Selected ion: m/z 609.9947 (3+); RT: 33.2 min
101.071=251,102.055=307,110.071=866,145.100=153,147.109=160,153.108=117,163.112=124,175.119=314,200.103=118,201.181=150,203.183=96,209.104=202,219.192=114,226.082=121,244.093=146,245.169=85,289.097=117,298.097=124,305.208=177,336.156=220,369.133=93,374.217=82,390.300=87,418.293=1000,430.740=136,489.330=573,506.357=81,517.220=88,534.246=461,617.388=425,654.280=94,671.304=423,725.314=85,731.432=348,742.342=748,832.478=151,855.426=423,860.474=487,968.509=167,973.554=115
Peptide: (itraq8)-LAQNELIAHC(cam)QAR, 0.99
PTMs: an iTRAQ 8-plex tag on the N-terminus and carbamidomethylation on C10; Formula: C70[13C]7H130N25[15N]O23S; Theoretical neutral mass: 1826.9728 Da; Intensity explained: 86%; Bond coverage: 11 of 12; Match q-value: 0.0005; Observed mass: 1826.962 Da
Fragment matches:
  101.071 immonium Q
  102.055 immonium E
  110.071 immonium H
  175.119 y1+
  200.103 int AQ
  209.104 int AH
  226.082 int NE-H2O
  244.093 int NE
  289.097 int C(cam)Q
  298.097 int HC(cam)
  336.156 y5++
  369.133 int AHC(cam)
  374.217 y3+
  390.300 a1+
  418.293 b1+
  489.330 b2+
  517.220 y4-NH3+
  534.246 y4+
  617.388 b3+
  654.280 y5-NH3+
  671.304 y5+
  725.314 y6-NH3+
  731.432 b4+
  742.342 y6+
  832.478 a5+
  855.426 y7+
  860.474 b5+
  968.509 y8+
  973.554 b6+

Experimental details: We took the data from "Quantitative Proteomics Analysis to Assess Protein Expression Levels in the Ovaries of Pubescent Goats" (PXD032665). Source organism: Capra hircus. Sample details: strain: Anhui white goat; material: ovary; itraq mix: prepubertal and pubertal ovaries. Digest: trypsin. Acquired on Q Exactive HF.